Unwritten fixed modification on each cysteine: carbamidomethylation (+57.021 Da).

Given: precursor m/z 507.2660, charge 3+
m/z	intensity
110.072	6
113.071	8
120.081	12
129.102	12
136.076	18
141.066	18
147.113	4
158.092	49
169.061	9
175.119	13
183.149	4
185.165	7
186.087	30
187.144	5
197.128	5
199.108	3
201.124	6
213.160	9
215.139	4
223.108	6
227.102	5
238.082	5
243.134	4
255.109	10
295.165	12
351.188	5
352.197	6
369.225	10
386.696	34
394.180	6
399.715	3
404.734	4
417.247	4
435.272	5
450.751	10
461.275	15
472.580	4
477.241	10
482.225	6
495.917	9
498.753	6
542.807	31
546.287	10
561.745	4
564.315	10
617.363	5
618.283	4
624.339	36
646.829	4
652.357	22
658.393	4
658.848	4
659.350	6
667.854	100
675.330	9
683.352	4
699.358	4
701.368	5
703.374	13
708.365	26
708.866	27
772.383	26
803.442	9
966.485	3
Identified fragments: y1 +R = 175.119; y3 +PP = 369.225; y5 +PW = 652.357; y6^2+ +R = 404.734; y7^2+ +L = 461.275; y8^2+ +Y = 542.807; y9^2+ +Y = 624.339; y10^2+ +S = 667.854; y11^2+ +A = 703.374; b2 +NA = 186.087; y3-NH3 = 352.197; y10-H2O^2+ = 658.848; b2-NH3 = 169.061; b3-H2O = 255.109; a2 = 158.092; imm(Y) = 136.076; y10-H2O^2+ isotope = 659.350
Possible identities:
1. NASYYLRPWPPR - 0.99
Modifications: none | Chemical formula: C72H102N20O17 | Explained intensity: 49% | From protein: Disintegrin and metalloproteinase domain-containing protein 33 (ADAM33, Q9BZ11) | Location: 145-156 | Taxon: Homo sapiens | Residues the ladder does not order: P8-W9

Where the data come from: Material from Homo sapiens was analysed. Proteins were cut into peptides with trypsin. For these spectra the fragmentation method was HCD.